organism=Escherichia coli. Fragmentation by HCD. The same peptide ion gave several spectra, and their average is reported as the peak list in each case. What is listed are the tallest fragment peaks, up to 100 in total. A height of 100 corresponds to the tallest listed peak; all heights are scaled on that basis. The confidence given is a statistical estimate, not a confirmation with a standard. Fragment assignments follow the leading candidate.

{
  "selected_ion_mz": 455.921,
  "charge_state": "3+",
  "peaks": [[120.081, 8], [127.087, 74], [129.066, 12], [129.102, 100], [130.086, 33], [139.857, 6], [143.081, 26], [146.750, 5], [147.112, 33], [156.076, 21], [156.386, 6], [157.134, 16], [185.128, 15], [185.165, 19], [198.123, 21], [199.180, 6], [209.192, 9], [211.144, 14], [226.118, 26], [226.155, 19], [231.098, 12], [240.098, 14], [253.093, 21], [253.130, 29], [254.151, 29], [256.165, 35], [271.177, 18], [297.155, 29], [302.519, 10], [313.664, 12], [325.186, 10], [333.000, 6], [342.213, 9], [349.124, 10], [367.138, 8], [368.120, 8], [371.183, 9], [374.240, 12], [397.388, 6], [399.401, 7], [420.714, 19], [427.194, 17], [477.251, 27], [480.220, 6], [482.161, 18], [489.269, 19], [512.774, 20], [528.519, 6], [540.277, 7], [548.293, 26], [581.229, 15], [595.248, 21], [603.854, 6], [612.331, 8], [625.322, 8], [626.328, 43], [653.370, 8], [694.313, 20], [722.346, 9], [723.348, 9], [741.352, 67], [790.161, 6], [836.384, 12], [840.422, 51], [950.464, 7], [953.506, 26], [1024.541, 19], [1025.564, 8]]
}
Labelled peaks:
127.087  b2-H2O++
129.102  y1-H2O+
130.086  y1-NH3+
143.081  int. AA
147.112  y1+
157.134  int. AL-CO
185.128  int. AL
198.123  b4-H2O++
253.093  int. DH
254.151  b2-NH3+
256.165  int. AAL
271.177  b2+
313.664  y5++
325.186  b3-NH3+
342.213  b3+
367.138  int. HDN
368.120  int. DHD
371.183  y6++
374.240  y3+
420.714  y7++
477.251  y8++
480.220  int. HDNI
482.161  int. DHDN
489.269  y4+
512.774  y9++
548.293  y10++
625.322  y11-NH3++
626.328  y5+
723.348  y6-H2O+
741.352  y6+
840.422  y7+
953.506  y8+
1024.541  y9+
Best candidate: VK(carb)AALVDHDNIK
Estimated probability: 95%
Runners-up: none
Source protein: Osmotically-inducible protein Y (osmY, P0AFH8); Position in protein: 63-74; Taxon: Escherichia coli; Order taken from the database: V1-K2, N10-I11